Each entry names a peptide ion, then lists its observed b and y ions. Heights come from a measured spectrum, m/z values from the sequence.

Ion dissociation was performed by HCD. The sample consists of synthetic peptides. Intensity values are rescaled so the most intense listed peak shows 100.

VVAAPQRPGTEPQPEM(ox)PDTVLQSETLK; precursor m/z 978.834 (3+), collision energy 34
147.113	8	y1
199.144	77	b2
260.197	5	y2
270.181	72	b3
341.218	7	b4
361.245	13	y3
490.287	7	y4
577.319	22	y5
689.350	9	y12^2
705.378	21	y6
722.431	16	b7
802.398	22	y14^2
818.462	38	y7
917.530	10	y8
1018.578	23	y9
1106.595	53	b11
1230.658	100	y11
1297.642	7	y23^2
1331.707	64	b13
1368.679	5	y25^2
1377.693	13	y12
1506.736	6	y13
1557.802	7	b15
1603.788	11	y14

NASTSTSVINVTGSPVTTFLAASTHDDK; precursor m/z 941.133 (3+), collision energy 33
147.113	24	y1
186.087	69	b2
189.087	8	y3^2
262.140	30	y2
273.119	16	b3
374.167	6	b4
377.167	15	y3
514.226	26	y4
615.273	17	y5
653.817	6	y12^2
702.305	54	y6
751.878	33	y14^2
773.342	51	y7
823.905	5	y16^2
844.380	83	y8
861.431	6	b9
874.429	16	y17^2
957.464	62	y9
975.474	5	b10
980.984	11	y19^2
1037.526	12	y20^2
1104.532	42	y10
1205.580	38	y11
1275.140	8	y25^2
1306.627	66	y12
1405.696	9	y13
1502.749	100	y14
1589.781	17	y15
1646.802	30	y16
1747.850	40	y17
1846.918	7	y18
1960.961	8	y19

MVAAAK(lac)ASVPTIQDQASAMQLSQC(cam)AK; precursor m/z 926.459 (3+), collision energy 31
147.113	82	y1
218.150	20	y2
231.116	53	b2
302.153	66	b3
373.190	100	b4
378.181	3	y3
444.228	94	b5
644.344	80	b6
670.866	2	b13^2
715.381	89	b7
792.409	7	b15^2
802.413	36	b8
827.927	22	b16^2
839.898	14	y15^2
871.443	6	b17^2
901.481	70	b9
965.454	66	y8
998.534	7	b10
1031.998	1	y19^2
1099.582	3	b11
1123.523	7	y10
1203.094	3	y22^2
1316.132	3	b25^2

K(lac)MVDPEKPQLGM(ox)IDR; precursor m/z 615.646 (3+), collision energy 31
175.119	60	y1
290.146	6	y2
332.164	74	b2
403.230	20	y3
431.232	39	b3
473.245	28	y8^2
499.255	15	b8^2
537.292	15	y9^2
546.259	30	b4
550.265	6	y4
563.284	6	b9^2
607.287	40	y5
643.312	3	b5
650.340	100	y11^2
707.853	48	y12^2
757.388	89	y13^2
772.355	3	b6
778.397	4	b13^2
822.908	18	y14^2
945.482	98	y8
1125.561	1	b9
1202.620	4	y10
1299.673	2	y11

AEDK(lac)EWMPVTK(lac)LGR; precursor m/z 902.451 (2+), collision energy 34
175.119	8	y1
201.087	7	b2
232.140	6	y2
316.114	2	b3
345.224	5	y3
421.758	1	y7^2
516.230	7	b4
545.341	5	y4
645.273	6	b5
646.388	9	y5
730.342	1	b11^2
745.457	2	y6
831.352	4	b6
842.509	100	y7
962.392	3	b7
973.550	42	y8
1159.629	49	y9
1288.672	24	y10
1488.788	2	y11
1603.815	2	y12

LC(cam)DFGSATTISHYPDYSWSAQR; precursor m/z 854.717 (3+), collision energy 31
175.119	19	y1
231.127	1	y4^2
274.122	50	b2
303.178	5	y2
374.215	4	y3
389.149	49	b3
461.247	6	y4
536.217	2	b4
636.786	4	y10^2
645.793	2	b12^2
647.326	5	y5
705.315	7	y11^2
734.358	10	y6
748.831	6	y12^2
751.308	1	b7
805.373	3	y13^2
855.897	9	y14^2
897.421	29	y7
906.421	6	y15^2
941.940	14	y16^2
953.403	1	b9
958.412	1	b17^2
985.456	5	y17^2
1012.448	4	y8
1013.966	30	y18^2
1087.500	18	y19^2
1109.501	100	y9
1130.486	1	b20^2
1145.014	29	y20^2
1225.029	9	y21^2
1272.564	29	y10
1409.623	10	y11
1496.655	22	y12
1609.739	8	y13
1710.787	1	y14
1811.835	1	y15
1882.872	1	y16

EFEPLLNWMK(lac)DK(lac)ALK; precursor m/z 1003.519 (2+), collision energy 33
147.113	100	y1
260.197	33	y2
277.118	73	b2
331.234	28	y3
531.350	64	y4
646.377	43	y5
846.493	40	y6
977.534	50	y7
1163.613	19	y8

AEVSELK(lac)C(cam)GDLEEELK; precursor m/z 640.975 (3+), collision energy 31
147.113	37	y1
201.087	100	b2
260.197	17	y2
300.155	21	b3
324.166	1	y5^2
380.708	3	y6^2
387.187	10	b4
415.219	5	b7^2
516.230	15	b5
518.282	26	y4
629.314	22	b6
646.806	2	y10^2
647.325	54	y5
760.409	19	y6
767.869	3	y12^2
829.430	7	b7
875.436	7	y7
932.457	22	y8
989.461	22	b8

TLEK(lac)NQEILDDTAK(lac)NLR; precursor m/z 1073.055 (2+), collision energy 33
175.119	76	y1
215.139	36	b2
402.246	42	y3
744.389	37	y12^2
774.447	53	y6
889.474	37	y7
1004.501	65	y8
1117.585	100	y9
1230.669	58	y10
1359.711	36	y11
1601.813	22	y13

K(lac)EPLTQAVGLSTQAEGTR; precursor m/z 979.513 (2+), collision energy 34
175.119	15	y1
330.166	27	b2
333.188	14	y3
427.219	9	b3
533.268	10	y5
540.303	5	b4
762.374	6	y7
769.409	5	b6
814.934	11	y16^2
849.406	34	y8
962.490	19	y9
1019.512	100	y10
1118.580	53	y11
1189.617	49	y12
1317.676	26	y13
1418.723	31	y14
1628.860	29	y16

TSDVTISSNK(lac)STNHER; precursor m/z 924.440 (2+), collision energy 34
175.119	20	y1
304.114	40	b3
403.182	7	b4
504.230	14	b5
616.287	8	y10^2
656.311	10	y5
743.343	18	y6
943.459	11	y7
1057.502	19	y8
1144.534	33	y9
1231.566	100	y10
1344.650	48	y11
1445.698	40	y12

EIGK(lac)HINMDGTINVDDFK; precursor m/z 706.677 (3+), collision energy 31
147.113	47	y1
243.134	18	b2
294.181	62	y2
409.208	30	y3
425.719	5	y7^2
432.732	1	b7^2
498.253	4	b8^2
500.271	4	b4
524.235	49	y4
555.766	2	b9^2
623.304	32	y5
634.801	1	b11^2
637.330	11	b5
737.346	100	y6
741.351	6	y13^2
750.414	9	b6
809.880	8	y14^2
850.430	34	y7
864.457	10	b7
909.938	1	y15^2
938.449	12	y16^2
951.478	5	y8
995.498	9	b8
1008.500	35	y9
1110.525	1	b9
1123.527	19	y10
1167.546	7	b10
1254.567	7	y11
1268.594	6	b11
1368.610	5	y12
1481.694	3	y13
1495.721	1	b13